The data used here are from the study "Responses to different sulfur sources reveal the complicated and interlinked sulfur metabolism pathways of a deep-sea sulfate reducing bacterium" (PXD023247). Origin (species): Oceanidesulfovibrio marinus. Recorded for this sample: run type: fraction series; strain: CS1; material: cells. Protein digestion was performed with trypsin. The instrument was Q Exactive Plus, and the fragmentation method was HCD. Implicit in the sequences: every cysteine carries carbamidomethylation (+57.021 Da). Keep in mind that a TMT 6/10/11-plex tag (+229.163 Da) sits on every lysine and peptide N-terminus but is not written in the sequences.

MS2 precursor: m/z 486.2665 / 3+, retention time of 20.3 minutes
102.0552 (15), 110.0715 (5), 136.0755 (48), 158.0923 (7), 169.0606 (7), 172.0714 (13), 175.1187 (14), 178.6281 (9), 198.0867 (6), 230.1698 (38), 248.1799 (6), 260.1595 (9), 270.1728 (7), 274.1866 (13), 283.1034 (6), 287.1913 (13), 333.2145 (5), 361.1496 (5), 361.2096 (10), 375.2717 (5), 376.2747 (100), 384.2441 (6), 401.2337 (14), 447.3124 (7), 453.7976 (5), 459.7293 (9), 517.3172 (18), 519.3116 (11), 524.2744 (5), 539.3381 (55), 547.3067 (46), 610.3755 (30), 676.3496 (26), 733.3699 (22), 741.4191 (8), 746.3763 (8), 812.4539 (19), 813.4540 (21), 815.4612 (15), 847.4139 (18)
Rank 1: GPYEGNAYK
Match confidence: 0.99
Chemical formula: C61[13C]8H103N13[15N]2O19; Mass error: +0.9 ppm; Explained intensity: 66%; Backbone bonds with an ion: 8 of 8; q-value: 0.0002; Residues whose order the peaks leave open: none
Annotated peaks:
ion	m/z
immonium E	102.0552
immonium Y	136.0755
GN internal	172.0714
tag ion	230.1698
y2 2+	270.1728
b1	287.1913
y1	376.2747
b2	384.2441
a3	519.3116
y2	539.3381
b3	547.3067
y3	610.3755
b4	676.3496
b5	733.3699
b6	847.4139